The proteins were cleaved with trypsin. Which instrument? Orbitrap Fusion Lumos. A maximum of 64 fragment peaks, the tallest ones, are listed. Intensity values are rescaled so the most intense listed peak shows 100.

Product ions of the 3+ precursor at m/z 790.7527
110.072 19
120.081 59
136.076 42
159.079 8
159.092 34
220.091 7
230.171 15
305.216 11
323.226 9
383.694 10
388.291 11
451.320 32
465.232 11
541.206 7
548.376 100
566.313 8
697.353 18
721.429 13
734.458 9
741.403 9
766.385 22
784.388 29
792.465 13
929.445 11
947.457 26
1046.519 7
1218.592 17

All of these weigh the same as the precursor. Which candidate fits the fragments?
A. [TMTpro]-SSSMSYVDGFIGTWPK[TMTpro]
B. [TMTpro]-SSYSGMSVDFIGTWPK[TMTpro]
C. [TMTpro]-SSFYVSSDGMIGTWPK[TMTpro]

A fits best. Matches (b and y ions) = 8 for A, 3 for B and 3 for C.

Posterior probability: 0.99
Marked peaks:
- Imm-F, 120.081
- Imm-Y, 136.076
- internal GT, 159.079
- Imm-W, 159.092
- intact tag, 305.216
- y1, 451.320
- y2, 548.376
- b3, 566.313
- b4, 697.353
- y3, 734.458
- b5-18, 766.385
- b5, 784.388
- b6-18, 929.445
- b6, 947.457
- b7, 1046.519